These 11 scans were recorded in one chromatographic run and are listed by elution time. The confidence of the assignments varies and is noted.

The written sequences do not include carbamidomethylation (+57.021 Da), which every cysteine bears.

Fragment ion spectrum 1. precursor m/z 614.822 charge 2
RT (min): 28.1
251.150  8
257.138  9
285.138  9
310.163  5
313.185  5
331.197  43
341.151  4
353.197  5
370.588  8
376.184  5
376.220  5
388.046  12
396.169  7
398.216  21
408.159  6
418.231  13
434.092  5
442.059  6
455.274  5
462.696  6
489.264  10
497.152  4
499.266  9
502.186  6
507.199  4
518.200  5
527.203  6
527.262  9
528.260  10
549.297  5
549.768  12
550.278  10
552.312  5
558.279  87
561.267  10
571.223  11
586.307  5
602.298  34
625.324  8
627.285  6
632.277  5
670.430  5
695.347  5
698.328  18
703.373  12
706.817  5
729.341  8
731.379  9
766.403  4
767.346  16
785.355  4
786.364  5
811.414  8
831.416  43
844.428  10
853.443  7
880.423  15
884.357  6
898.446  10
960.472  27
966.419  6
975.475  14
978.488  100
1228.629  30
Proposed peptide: IHFEVNASPSK
Match probability: 0.99
Protein: Vitellogenin 3, phosvitinless (vtg3, A0A8D0AVN1)
Neutral mass: 1227.629 Da
Peak labels:
* 251.150 = b2
* 313.185 = y3-H2O
* 331.197 = y3
* 376.184 = internal FEV
* 398.216 = b3
* 418.231 = y4
* 489.264 = y5
* 499.266 = a4
* 527.262 = b4
* 549.768 = y10-NH3^2
* 558.279 = y10^2
* 811.414 = b7
* 831.416 = y8
* 880.423 = b8-H2O
* 898.446 = b8
* 960.472 = y9-H2O
* 978.488 = y9
* 1228.629 = precursor

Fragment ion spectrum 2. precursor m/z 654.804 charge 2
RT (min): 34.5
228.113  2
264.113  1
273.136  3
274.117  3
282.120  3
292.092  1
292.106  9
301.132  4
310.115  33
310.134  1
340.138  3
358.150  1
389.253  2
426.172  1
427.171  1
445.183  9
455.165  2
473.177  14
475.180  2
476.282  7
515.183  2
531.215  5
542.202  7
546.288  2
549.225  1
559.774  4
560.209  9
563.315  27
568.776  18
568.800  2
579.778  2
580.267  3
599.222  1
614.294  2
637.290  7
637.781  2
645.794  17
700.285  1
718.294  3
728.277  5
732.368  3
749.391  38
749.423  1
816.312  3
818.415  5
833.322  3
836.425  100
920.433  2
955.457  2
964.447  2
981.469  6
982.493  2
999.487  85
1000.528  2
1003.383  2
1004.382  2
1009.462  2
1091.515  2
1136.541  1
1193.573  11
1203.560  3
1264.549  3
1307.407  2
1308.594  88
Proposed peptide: DGHYSWSSTLR
Match probability: 0.99
Neutral mass: 1307.593 Da
Peak labels:
* 273.136 = internal HY-CO
* 274.117 = internal SW
* 282.120 = a3
* 292.106 = b3-H2O
* 301.132 = internal HY
* 310.115 = b3
* 358.150 = internal GHY
* 389.253 = y3
* 445.183 = a4
* 455.165 = b4-H2O
* 473.177 = b4
* 476.282 = y4
* 542.202 = b5-H2O
* 546.288 = y5-NH3
* 559.774 = y9-H2O^2
* 560.209 = b5
* 563.315 = y5
* 568.776 = y9^2
* 645.794 = precursor-H2O^2
* 728.277 = b6-H2O
* 732.368 = y6-NH3
* 749.391 = y6
* 818.415 = y7-H2O
* 833.322 = b7
* 836.425 = y7
* 981.469 = y8-H2O
* 999.487 = y8
* 1003.383 = b9-H2O
* 1004.382 = b9-H2O M+1
* 1136.541 = y9
* 1193.573 = y10
* 1308.594 = precursor

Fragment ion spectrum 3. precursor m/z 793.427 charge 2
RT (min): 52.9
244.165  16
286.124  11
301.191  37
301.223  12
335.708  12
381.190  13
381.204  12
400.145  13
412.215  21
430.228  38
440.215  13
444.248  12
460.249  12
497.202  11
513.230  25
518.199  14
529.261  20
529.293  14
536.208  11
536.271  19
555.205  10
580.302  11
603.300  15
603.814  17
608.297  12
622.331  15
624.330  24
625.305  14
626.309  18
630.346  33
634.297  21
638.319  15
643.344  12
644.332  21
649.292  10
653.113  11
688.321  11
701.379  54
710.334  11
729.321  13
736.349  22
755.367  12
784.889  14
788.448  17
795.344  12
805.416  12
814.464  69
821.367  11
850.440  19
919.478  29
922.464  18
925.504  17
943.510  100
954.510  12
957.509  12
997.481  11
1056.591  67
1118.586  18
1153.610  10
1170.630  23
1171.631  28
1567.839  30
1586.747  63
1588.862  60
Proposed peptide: LNSTNIELATVEPGK
Match probability: 0.99
Protein: Proteasome subunit alpha type (psma5, A0A8C9YH62)
Neutral mass: 1584.839 Da
Peak labels:
* 301.191 = y3
* 412.215 = y4-H2O
* 430.228 = y4
* 513.230 = b5-NH3
* 529.293 = y5
* 626.309 = b6-NH3
* 630.346 = y6
* 643.344 = b6
* 701.379 = y7
* 755.367 = b7-NH3
* 814.464 = y8
* 925.504 = y9-H2O
* 943.510 = y9
* 1056.591 = y10
* 1153.610 = y11-NH3
* 1170.630 = y11
* 1171.631 = y11 M+1

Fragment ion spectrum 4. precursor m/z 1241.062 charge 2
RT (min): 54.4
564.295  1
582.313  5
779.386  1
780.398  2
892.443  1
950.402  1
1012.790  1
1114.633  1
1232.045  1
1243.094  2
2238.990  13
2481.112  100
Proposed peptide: LEPLEPETSMETESESGAASASTK
Match probability: 0.60
Neutral mass: 2480.109 Da
Peak labels:
* 564.295 = y6
* 582.313 = b5
* 779.386 = y9
* 950.402 = y19^2
* 1232.045 = precursor-H2O^2
* 2238.990 = y22
* 2481.112 = precursor

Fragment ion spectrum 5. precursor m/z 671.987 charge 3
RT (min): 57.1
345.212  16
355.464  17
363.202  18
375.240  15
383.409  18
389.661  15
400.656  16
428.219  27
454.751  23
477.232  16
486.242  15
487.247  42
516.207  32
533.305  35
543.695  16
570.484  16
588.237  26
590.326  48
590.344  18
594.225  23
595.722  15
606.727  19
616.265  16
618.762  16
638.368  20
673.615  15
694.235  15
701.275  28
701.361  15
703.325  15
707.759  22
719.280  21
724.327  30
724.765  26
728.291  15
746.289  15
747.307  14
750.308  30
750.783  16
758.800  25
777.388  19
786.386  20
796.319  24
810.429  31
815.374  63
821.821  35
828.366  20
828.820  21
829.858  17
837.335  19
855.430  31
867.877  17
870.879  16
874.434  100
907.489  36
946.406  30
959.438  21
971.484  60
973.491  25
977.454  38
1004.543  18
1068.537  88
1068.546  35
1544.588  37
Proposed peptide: AQVECLNMPPPAVM[+15.9949]DPTK
Match probability: 0.90
Protein: Apolipoprotein M (A0A8D0DDP5)
Neutral mass: 2012.939 Da
Peak labels:
* 345.212 = y3
* 363.202 = internal PPPA
* 428.219 = b4
* 477.232 = y9-H2O^2
* 486.242 = y9^2
* 588.237 = b5
* 777.388 = y7
* 810.429 = y8-CH4SO
* 815.374 = b7
* 874.434 = y8
* 907.489 = y9-CH4SO
* 946.406 = b8
* 971.484 = y9
* 1004.543 = y10-CH4SO
* 1068.537 = y10

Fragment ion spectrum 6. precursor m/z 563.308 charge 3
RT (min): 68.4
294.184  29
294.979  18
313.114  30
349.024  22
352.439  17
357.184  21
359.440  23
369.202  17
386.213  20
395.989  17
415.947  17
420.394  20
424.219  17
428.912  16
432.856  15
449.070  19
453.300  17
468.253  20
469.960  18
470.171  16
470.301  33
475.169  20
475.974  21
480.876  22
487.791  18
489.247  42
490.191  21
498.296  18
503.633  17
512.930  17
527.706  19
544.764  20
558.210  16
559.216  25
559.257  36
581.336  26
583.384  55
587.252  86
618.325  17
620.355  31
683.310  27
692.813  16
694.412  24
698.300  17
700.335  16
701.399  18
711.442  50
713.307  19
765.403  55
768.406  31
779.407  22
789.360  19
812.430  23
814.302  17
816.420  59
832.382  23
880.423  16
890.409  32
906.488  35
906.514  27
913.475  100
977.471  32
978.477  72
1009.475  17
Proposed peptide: IKLDIQPDMNLLM[+15.9949]K
Match probability: 0.50
Other possibilities: IKLDIQPDM[+15.9949]NLLMK 0.40
Too few site-determining ions to place the modification firmly.
Protein: Serpin peptidase inhibitor, clade G (C1 inhibitor), member 1 (serping1, A0A8C9Z060)
Neutral mass: 1686.902 Da
Peak labels for the first candidate:
* 470.301 = b4
* 489.247 = y8^2
* 544.764 = y9-NH3^2
* 583.384 = b5
* 694.412 = b6-NH3
* 711.442 = b6
* 765.403 = y6
* 779.407 = y13-NH3^2
* 880.423 = y7
* 906.488 = b8-NH3
* 977.471 = y8

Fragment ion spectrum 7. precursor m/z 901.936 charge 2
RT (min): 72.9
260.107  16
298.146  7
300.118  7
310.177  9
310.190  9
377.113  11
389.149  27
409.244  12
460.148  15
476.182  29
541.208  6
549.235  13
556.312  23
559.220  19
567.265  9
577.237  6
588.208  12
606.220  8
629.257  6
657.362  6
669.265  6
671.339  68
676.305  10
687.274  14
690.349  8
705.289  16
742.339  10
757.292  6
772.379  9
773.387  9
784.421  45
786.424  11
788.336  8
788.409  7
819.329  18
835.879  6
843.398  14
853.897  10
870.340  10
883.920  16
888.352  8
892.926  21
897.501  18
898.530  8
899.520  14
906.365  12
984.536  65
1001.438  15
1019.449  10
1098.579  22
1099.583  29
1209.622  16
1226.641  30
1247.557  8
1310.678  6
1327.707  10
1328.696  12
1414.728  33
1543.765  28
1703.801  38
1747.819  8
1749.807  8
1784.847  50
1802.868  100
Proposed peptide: ACETEVNSKIDFVYK
Match probability: 0.90
Protein: Complement C3-like (LOC116042833, A0A8C9X3F2)
Neutral mass: 1801.857 Da
Peak labels:
* 310.177 = y2
* 409.244 = y3
* 556.312 = y4
* 671.339 = y5
* 784.421 = y6
* 892.926 = precursor-H2O^2
* 1001.438 = b9-H2O
* 1019.449 = b9
* 1247.557 = b11
* 1802.868 = precursor

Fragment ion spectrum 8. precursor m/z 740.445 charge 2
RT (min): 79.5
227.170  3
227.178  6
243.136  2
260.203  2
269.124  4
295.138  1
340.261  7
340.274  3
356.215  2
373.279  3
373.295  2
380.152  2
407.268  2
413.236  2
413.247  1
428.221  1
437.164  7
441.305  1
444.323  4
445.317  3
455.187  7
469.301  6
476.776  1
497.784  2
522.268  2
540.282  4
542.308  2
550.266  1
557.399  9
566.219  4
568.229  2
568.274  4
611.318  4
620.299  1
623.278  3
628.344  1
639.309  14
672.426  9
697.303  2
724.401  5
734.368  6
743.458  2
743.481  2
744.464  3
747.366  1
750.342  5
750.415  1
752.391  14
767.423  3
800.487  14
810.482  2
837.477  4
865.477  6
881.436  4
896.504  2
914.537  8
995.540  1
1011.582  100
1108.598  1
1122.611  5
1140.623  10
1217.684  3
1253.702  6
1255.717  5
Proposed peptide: LILEPNGADIALLK
Match probability: 0.99
Protein: Plasminogen (plg, A0A8C9ZS97)
Neutral mass: 1478.875 Da
Peak labels:
* 227.178 = b2
* 243.136 = internal LE
* 269.124 = internal PNG
* 340.261 = b3
* 356.215 = internal ILE
* 373.279 = y3
* 413.236 = internal DIAL
* 441.305 = a4
* 444.323 = y4
* 455.187 = internal PNGAD
* 469.301 = b4
* 497.784 = y10-NH3^2
* 557.399 = y5
* 568.274 = internal PNGADI
* 672.426 = y6
* 743.458 = y7
* 800.487 = y8
* 896.504 = y9-H2O
* 914.537 = y9
* 1011.582 = y10
* 1122.611 = y11-H2O
* 1140.623 = y11
* 1253.702 = y12

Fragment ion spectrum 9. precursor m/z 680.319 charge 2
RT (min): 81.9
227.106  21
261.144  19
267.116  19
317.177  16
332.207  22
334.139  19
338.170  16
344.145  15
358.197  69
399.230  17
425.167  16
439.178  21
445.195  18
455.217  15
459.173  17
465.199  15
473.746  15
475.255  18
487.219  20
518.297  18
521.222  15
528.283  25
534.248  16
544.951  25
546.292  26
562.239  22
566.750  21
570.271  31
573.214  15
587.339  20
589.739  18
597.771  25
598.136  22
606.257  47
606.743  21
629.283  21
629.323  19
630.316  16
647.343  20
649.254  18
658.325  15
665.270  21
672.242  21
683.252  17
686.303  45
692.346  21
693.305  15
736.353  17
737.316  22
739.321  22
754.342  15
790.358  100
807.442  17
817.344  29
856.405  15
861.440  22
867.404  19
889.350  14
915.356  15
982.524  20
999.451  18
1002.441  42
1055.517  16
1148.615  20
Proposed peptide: LAFDVEDPDPEI
Match probability: 0.90
Protein: Coagulation factor IX (f9a, A0A8D0AGC0)
Neutral mass: 1358.623 Da
Peak labels:
* 261.144 = y2
* 334.139 = internal AFD
* 344.145 = internal DVE
* 358.197 = y3
* 425.167 = internal DPDP
* 439.178 = internal PDPE
* 455.217 = y4-H2O
* 459.173 = internal DVED
* 518.297 = a5
* 528.283 = b5-H2O
* 546.292 = b5
* 570.271 = y5
* 790.358 = b7
* 1002.441 = b9

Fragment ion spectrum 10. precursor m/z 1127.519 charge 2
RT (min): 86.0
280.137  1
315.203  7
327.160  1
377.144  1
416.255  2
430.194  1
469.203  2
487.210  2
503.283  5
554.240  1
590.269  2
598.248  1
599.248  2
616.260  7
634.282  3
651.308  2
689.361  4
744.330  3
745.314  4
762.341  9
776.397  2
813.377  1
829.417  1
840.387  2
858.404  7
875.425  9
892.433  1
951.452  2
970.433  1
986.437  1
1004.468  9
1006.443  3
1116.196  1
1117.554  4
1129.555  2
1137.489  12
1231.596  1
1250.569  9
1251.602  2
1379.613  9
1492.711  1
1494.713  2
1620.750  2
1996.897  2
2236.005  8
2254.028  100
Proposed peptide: GSLNDFQIELMDDSWSTPAK
Match probability: 0.99
Protein: Zona pellucida sperm-binding protein 3 (si:ch211-67f13.7, A0A8C9X1A7)
Neutral mass: 2253.023 Da
Peak labels:
* 315.203 = y3
* 377.144 = internal NDF
* 416.255 = y4
* 430.194 = internal SLND
* 469.203 = b5-H2O
* 487.210 = b5
* 503.283 = y5
* 634.282 = b6
* 689.361 = y6
* 744.330 = b7-H2O
* 745.314 = b7-NH3
* 762.341 = b7
* 776.397 = y7
* 858.404 = b8-NH3
* 875.425 = b8
* 1004.468 = b9
* 1006.443 = y9
* 1117.554 = b10
* 1137.489 = y10
* 1250.569 = y11
* 1379.613 = y12
* 1492.711 = y13
* 1620.750 = y14
* 1996.897 = y17
* 2254.028 = precursor

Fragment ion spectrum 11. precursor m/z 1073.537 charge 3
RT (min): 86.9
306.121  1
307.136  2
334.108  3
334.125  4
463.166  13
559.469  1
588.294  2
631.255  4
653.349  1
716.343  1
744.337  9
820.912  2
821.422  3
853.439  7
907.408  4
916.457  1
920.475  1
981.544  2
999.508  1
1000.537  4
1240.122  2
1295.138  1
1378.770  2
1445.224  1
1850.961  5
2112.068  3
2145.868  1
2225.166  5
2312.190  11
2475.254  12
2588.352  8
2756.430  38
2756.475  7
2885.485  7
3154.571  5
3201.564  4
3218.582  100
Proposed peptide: M[+15.9949]WEPAIYSLNFPLPAAYQEKPPAPTNEK
Match probability: 0.90
Protein: Heme-binding protein 1 (soul5l, A0A8C9WRI0)
Neutral mass: 3217.589 Da
Peak labels:
* 306.121 = a2
* 334.125 = b2
* 463.166 = b3
* 588.294 = y5
* 631.255 = b5
* 716.343 = a6
* 744.337 = b6
* 820.912 = y15^2
* 853.439 = y8
* 907.408 = b7
* 981.544 = y9
* 999.508 = y18^2
* 1850.961 = y17
* 2112.068 = y19
* 2225.166 = y20
* 2312.190 = y21
* 2475.254 = y22
* 2588.352 = y23
* 2756.430 = y25
* 2885.485 = y26
* 3218.582 = precursor

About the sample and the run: Enzyme: trypsin. Source instrument: timsTOF Pro.